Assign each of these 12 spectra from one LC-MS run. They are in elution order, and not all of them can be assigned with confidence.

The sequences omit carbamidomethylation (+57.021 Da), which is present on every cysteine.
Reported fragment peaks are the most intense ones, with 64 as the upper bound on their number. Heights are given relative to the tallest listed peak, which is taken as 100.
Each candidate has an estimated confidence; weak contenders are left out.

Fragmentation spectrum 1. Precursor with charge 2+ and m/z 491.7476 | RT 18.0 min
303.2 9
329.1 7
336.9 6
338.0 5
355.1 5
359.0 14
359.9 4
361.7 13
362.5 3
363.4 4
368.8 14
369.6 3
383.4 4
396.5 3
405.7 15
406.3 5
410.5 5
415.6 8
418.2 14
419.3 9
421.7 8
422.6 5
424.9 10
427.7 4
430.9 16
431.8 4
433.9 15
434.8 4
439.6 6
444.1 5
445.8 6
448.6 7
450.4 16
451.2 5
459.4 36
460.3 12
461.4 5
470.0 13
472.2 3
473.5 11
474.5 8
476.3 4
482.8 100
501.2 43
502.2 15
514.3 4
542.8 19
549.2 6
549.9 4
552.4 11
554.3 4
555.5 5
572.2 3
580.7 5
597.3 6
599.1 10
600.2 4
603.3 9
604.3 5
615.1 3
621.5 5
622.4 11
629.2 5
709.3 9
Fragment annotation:
- 418.2: b5
- 450.4: y3
- 451.2: y3+i
- 482.8: prec-H2O^2
- 622.4: y5
- 709.3: y6
Candidate: GDTSGDYK(+6)K(+6) (prob. 98%)
Precursor mass error: +0.1 ppm
Share of listed intensity explained: 24%
Bond coverage: 4 of 8
Organism: Mus musculus

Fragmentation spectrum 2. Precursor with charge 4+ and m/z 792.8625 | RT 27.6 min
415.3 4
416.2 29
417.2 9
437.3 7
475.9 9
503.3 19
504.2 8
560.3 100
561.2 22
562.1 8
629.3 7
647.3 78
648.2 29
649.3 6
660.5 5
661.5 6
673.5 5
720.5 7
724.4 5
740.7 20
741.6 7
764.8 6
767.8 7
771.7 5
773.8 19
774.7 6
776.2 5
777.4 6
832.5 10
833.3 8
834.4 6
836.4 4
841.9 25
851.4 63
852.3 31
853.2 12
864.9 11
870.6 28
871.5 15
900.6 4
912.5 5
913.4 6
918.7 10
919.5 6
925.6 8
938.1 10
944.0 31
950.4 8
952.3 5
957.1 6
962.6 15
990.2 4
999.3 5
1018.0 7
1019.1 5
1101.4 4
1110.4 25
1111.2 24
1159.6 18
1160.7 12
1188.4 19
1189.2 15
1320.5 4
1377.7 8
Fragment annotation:
- 416.2: y4
- 475.9: y10^2
- 503.3: y5
- 504.2: y5+i
- 560.3: y6
- 561.2: y6+i
- 629.3: y7-H2O
- 647.3: y7
- 648.2: y7+i
- 720.5: b8
- 740.7: b23^3
- 777.4: y8-NH3
- 851.4: y9
- 852.3: y9+i
- 870.6: b27^3
- 918.7: b29^3
- 950.4: y10
- 962.6: y30^3
- 1018.0: y21^2
- 1110.4: b23^2
- 1159.6: b24^2 or y24-H2O^2
- 1188.4: b25^2
- 1320.5: b14
Candidate: GPEGPPGKP(ox)GEDGEP(ox)GRNGNTGEVGFSGSP(ox)GAR (prob. 25%); or GPEGPP(ox)GKPGEDGEP(ox)GRNGNTGEVGFSGSP(ox)GAR (prob. 5%)
The site of the modification is ambiguous.

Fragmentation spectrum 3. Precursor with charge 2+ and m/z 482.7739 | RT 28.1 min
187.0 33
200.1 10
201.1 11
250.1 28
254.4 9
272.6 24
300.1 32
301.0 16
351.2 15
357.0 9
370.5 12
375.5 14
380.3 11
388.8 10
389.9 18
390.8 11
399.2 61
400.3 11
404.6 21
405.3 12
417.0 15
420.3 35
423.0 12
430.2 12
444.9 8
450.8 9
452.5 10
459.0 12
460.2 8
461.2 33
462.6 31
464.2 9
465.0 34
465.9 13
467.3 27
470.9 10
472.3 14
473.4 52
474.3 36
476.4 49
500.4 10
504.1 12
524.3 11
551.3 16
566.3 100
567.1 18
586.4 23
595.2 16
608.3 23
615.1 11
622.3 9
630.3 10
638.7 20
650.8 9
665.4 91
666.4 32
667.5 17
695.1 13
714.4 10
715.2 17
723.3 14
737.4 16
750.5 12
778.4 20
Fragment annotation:
- 187.0: b2
- 300.1: b3
- 351.2: y3
- 389.9: y7^2
- 399.2: b4
- 400.3: b4+i
- 566.3: y5
- 567.1: y5+i
- 665.4: y6
- 666.4: y6+i
- 778.4: y7
Candidate: DALVSQPTK(+6) (prob. 98%)
Precursor mass error: +0.0 ppm
Share of listed intensity explained: 32%
Bond coverage: 4 of 8
Organism: Mus musculus

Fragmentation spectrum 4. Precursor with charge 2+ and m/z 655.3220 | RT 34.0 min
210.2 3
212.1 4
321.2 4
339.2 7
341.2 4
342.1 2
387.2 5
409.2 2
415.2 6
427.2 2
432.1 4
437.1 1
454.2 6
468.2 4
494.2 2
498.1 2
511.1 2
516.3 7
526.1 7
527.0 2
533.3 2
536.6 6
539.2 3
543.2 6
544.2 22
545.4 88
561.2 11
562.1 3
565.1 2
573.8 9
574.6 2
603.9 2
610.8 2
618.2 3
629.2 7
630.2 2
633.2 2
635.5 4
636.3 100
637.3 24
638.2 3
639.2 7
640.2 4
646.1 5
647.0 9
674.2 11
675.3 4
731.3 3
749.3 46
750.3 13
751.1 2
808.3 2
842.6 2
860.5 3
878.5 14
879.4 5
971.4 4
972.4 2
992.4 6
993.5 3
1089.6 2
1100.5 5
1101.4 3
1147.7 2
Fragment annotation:
- 210.2: y2
- 321.2: y3-H2O
- 339.2: y3
- 415.2: b4-NH3
- 432.1: b4
- 468.2: y4
- 533.3: a5
- 539.2: y5
- 543.2: b5-H2O
- 544.2: b5-NH3
- 545.4: y10^2
- 561.2: b5
- 562.1: b5+i
- 573.8: y11^2
- 618.2: y6-H2O
- 636.3: y6
- 637.3: y6+i
- 647.0: prec-NH3^2
- 674.2: b6
- 675.3: b6+i
- 749.3: y7
- 750.3: y7+i
- 860.5: y8-H2O
- 878.5: y8
- 879.4: y8+i
- 971.4: b9
- 972.4: b9+i
- 992.4: y9
- 993.5: y9+i
- 1089.6: y10
- 1100.5: b10
- 1101.4: b10+i
Candidate: YGPNELPAEEGK(+6) (prob. 99%)
Precursor mass error: +0.1 ppm
Share of listed intensity explained: 81%
Bond coverage: 10 of 11
Organism: Mus musculus

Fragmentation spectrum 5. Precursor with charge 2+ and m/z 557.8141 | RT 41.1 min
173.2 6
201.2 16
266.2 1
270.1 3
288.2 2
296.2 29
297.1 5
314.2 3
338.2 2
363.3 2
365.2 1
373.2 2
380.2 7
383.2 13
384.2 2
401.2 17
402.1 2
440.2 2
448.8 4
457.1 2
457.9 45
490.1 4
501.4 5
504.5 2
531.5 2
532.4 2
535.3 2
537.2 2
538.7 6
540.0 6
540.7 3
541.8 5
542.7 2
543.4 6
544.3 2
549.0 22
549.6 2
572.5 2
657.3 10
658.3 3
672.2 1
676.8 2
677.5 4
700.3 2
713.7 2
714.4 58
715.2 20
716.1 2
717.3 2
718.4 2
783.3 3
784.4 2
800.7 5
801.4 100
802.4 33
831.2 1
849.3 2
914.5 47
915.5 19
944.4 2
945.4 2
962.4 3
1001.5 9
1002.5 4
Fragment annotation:
- 173.2: a2
- 201.2: b2
- 266.2: y2
- 296.2: b3-H2O
- 314.2: b3
- 373.2: a4
- 380.2: y3
- 383.2: b4-H2O
- 401.2: b4
- 402.1: b4+i
- 457.9: y8^2
- 501.4: y9^2
- 543.4: y4
- 549.0: prec-H2O^2
- 657.3: y5
- 658.3: y5+i
- 714.4: y6
- 715.2: y6+i
- 718.4: b7-NH3
- 783.3: y7-H2O
- 801.4: y7
- 802.4: y7+i
- 914.5: y8
- 915.5: y8+i
- 944.4: b9-H2O
- 962.4: b9
- 1001.5: y9
- 1002.5: y9+i
Candidate: LSISGNYNLK(+6) (prob. 99%)
Precursor mass error: +1.0 ppm
Share of listed intensity explained: 84%
Bond coverage: 9 of 9
Organism: Mus musculus

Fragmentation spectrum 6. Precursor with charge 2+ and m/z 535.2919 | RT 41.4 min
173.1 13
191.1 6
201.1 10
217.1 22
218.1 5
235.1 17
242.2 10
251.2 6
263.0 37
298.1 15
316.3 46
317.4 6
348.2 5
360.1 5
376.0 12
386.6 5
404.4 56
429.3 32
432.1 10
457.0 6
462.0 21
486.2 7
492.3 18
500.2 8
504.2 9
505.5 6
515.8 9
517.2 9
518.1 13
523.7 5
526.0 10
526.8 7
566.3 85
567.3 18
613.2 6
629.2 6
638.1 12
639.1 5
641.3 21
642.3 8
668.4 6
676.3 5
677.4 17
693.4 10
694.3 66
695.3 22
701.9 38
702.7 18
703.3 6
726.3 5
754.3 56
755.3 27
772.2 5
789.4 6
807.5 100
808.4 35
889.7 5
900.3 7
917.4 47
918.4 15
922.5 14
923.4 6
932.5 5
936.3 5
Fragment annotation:
- 235.1: a2
- 263.0: b2
- 298.1: y2-H2O
- 316.3: y2
- 348.2: a3
- 376.0: b3
- 404.4: y6^2
- 429.3: y3
- 462.0: y7^2
- 486.2: b4-H2O
- 504.2: b4
- 566.3: y4
- 567.3: y4+i
- 613.2: a5
- 641.3: b5
- 642.3: b5+i
- 676.3: y5-H2O
- 677.4: y5-NH3
- 694.3: y5
- 695.3: y5+i
- 754.3: b6
- 755.3: b6+i
- 807.5: y6
- 808.4: y6+i
- 917.4: b7
- 918.4: b7+i
- 922.5: y7
- 923.4: y7+i
Candidate: FDIQHIYK(+6) (prob. 99%)
Precursor mass error: -0.7 ppm
Share of listed intensity explained: 71%
Bond coverage: 7 of 7
Organism: Mus musculus

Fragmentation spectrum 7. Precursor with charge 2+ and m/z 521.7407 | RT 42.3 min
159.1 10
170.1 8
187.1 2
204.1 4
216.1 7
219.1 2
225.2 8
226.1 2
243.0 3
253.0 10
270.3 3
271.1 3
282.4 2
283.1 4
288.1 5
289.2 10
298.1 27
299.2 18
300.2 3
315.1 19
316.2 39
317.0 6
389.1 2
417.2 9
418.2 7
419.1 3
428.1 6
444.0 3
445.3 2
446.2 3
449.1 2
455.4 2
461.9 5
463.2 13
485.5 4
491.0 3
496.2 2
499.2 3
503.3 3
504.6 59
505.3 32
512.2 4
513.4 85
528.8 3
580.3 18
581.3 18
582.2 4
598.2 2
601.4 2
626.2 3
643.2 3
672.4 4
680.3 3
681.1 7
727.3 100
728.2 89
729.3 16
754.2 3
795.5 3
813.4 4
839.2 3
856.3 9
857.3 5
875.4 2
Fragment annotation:
- 271.1: y2-H2O
- 288.1: a2
- 289.2: y2
- 298.1: b2-H2O
- 316.2: b2
- 417.2: y3
- 446.2: b3-NH3
- 463.2: b3
- 580.3: y4
- 598.2: a4
- 626.2: b4
- 727.3: y5
- 856.3: y6
- 857.3: y6+i
Candidate: WQ(deam)FYQNR (prob. 95%)
Precursor mass error: +0.0 ppm
Share of listed intensity explained: 33%
Bond coverage: 5 of 6

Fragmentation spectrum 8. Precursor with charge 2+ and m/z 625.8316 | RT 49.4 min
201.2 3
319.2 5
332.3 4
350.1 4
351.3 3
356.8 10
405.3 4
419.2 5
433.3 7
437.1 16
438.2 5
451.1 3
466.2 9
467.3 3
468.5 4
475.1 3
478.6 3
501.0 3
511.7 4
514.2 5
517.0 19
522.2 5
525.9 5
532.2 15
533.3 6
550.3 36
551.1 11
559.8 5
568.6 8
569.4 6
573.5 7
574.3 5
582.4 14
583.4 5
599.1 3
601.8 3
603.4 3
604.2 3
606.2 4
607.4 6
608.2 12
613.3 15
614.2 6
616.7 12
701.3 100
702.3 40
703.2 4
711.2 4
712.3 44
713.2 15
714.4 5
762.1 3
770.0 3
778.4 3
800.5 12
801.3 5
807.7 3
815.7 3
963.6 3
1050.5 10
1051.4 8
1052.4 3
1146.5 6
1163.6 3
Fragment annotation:
- 201.2: b2
- 433.3: b4-H2O
- 451.1: b4
- 517.0: y8-H2O^2
- 522.2: a5
- 532.2: b5-H2O
- 533.3: b5-H2O+i
- 550.3: b5
- 551.1: b5+i
- 604.2: y4
- 616.7: prec-H2O^2
- 701.3: y5
- 702.3: y5+i
- 800.5: y6
- 963.6: y7
- 1050.5: y8
- 1051.4: y8+i
Candidate: ISSYVPW(ox)INR (prob. 45%); or ISSYVP(ox)WINR (prob. 25%)
The site of the modification is ambiguous.

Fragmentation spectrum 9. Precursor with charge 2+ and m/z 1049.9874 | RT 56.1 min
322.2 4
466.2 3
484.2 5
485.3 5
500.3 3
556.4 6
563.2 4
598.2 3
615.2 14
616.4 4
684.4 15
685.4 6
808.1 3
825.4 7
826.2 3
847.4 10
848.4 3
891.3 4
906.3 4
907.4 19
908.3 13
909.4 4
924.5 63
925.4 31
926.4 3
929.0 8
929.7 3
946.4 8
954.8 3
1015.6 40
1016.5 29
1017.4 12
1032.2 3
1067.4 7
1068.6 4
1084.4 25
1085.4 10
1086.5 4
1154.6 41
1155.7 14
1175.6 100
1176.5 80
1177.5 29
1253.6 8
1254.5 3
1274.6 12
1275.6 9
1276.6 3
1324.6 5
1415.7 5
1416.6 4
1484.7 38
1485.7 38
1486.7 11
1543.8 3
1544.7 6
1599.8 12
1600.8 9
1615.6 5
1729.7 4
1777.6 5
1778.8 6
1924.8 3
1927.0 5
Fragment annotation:
- 322.2: y2
- 485.3: y3
- 500.3: b4
- 556.4: y4
- 598.2: b5-NH3
- 615.2: b5
- 684.4: y5
- 685.4: y5+i
- 825.4: b7
- 826.2: b7+i
- 847.4: y6
- 848.4: y6+i
- 907.4: b8-NH3
- 908.3: b8-NH3+i
- 924.5: b8
- 925.4: b8+i
- 929.0: y15^2
- 1015.6: y8
- 1016.5: y8+i
- 1067.4: b9-NH3
- 1068.6: b9-NH3+i
- 1084.4: b9
- 1085.4: b9+i
- 1175.6: y9
- 1176.5: y9+i
- 1274.6: y10
- 1275.6: y10+i
- 1415.7: b12
- 1416.6: b12+i
- 1484.7: y12
- 1485.7: y12+i
- 1543.8: b13
- 1599.8: y13
- 1600.8: y13+i
- 1924.8: b16
Candidate: NQQ(deam)QDPLVCPAYQAYFR (prob. 45%); or NQQQ(deam)DPLVCPAYQAYFR (prob. 40%); or NQ(deam)QQDPLVCPAYQAYFR (prob. 5%)
The site of the modification is ambiguous.

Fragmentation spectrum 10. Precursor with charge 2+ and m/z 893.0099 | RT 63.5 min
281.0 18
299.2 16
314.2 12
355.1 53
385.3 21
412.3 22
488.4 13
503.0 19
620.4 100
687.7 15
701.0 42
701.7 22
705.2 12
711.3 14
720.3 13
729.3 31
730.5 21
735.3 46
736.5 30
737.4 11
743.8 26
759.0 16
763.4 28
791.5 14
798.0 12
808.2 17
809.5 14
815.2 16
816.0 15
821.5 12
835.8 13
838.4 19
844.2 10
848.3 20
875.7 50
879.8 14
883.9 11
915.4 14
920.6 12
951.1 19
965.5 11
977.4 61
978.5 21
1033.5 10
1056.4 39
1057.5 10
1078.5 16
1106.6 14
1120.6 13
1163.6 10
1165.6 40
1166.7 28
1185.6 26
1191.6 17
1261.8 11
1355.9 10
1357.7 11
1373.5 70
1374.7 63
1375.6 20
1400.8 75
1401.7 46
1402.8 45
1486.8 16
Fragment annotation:
- 281.0: y2
- 314.2: b3
- 385.3: b4
- 620.4: y5
- 701.0: y12^2
- 735.3: y6
- 791.5: b8-NH3
- 848.3: y7
- 883.9: prec-H2O^2
- 977.4: y8
- 978.5: y8+i
- 1033.5: b10-NH3
- 1165.6: b11
- 1166.7: b11+i
- 1400.8: y12
- 1401.7: y12+i
- 1486.8: b14-H2O
Candidate: SLLAPLNVELDPEIQK(+6) (prob. 90%)
Precursor mass error: +1.4 ppm
Share of listed intensity explained: 37%
Bond coverage: 7 of 15

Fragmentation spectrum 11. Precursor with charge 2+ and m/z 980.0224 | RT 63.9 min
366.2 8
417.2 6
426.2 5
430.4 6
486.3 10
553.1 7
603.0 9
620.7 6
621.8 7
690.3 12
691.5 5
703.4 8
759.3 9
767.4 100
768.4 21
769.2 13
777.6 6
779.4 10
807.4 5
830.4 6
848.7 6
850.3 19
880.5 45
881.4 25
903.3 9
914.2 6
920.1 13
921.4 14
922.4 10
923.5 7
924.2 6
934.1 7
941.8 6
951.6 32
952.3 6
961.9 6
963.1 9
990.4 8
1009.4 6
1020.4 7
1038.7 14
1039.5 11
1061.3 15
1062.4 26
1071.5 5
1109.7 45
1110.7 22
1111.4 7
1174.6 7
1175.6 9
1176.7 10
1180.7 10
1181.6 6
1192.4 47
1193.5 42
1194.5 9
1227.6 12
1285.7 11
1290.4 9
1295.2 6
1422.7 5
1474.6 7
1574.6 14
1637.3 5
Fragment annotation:
- 486.3: y4
- 767.4: y7
- 768.4: y7+i
- 779.4: b7
- 850.3: b8
- 880.5: y8
- 881.4: y8+i
- 903.3: b9-H2O
- 921.4: b9
- 922.4: b9+i
- 951.6: y9
- 990.4: b10-H2O
- 1038.7: y10
- 1061.3: b11-H2O
- 1109.7: y11
- 1110.7: y11+i
- 1174.6: b12-H2O
- 1180.7: y12
- 1181.6: y12+i
- 1192.4: b12
- 1193.5: b12+i
Candidate: YAICSALAASALPALVM(ox)SK(+6) (prob. 80%); or YAICSALAASALP(ox)ALVMSK(+6) (prob. 5%)
The site of the modification is ambiguous.
Organism: Mus musculus

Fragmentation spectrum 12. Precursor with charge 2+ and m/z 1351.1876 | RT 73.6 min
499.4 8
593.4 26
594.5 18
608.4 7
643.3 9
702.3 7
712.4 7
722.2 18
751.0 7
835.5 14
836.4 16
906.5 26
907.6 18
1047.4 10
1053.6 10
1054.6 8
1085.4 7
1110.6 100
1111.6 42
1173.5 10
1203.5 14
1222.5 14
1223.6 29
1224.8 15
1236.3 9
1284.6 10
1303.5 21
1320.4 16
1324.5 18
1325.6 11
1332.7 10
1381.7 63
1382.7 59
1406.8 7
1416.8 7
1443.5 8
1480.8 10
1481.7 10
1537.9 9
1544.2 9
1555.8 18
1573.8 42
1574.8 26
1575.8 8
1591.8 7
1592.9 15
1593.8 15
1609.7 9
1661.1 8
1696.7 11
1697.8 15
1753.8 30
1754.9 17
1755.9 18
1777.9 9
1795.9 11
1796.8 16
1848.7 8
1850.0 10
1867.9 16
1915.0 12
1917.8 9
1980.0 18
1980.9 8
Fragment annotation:
- 593.4: y6
- 722.2: y7
- 835.5: y8
- 906.5: y9
- 907.6: y9+i
- 1053.6: y10
- 1054.6: y10+i
- 1110.6: y11
- 1111.6: y11+i
- 1203.5: b12-H2O
- 1223.6: y12
- 1320.4: b13
- 1324.5: y13
- 1325.6: y13+i
- 1381.7: y14
- 1382.7: y14+i
- 1480.8: y15
- 1481.7: y15+i
- 1573.8: b16-H2O
- 1574.8: b16-H2O+i
- 1609.7: y16
- 1696.7: y17
- 1753.8: y18
- 1754.9: y18+i
- 1777.9: b18-H2O
- 1795.9: b18
- 1848.7: b19-H2O
- 1980.0: b20
- 1980.9: b20+i
Candidate: SADFVVESIGSEVGTLGFAIEGPSQAK(+6) (prob. 99%)
Precursor mass error: +0.6 ppm
Share of listed intensity explained: 63%
Bond coverage: 13 of 26
Organism: Mus musculus

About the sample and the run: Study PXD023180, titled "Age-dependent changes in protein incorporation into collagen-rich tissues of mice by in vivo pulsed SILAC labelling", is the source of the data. The material is from Mus musculus. The sample: treatment: pulsed SILAC heavy lysine diet. Protein cleavage by trypsin. The fragments were produced by CID. Fragment m/z values are accurate only to about 0.5.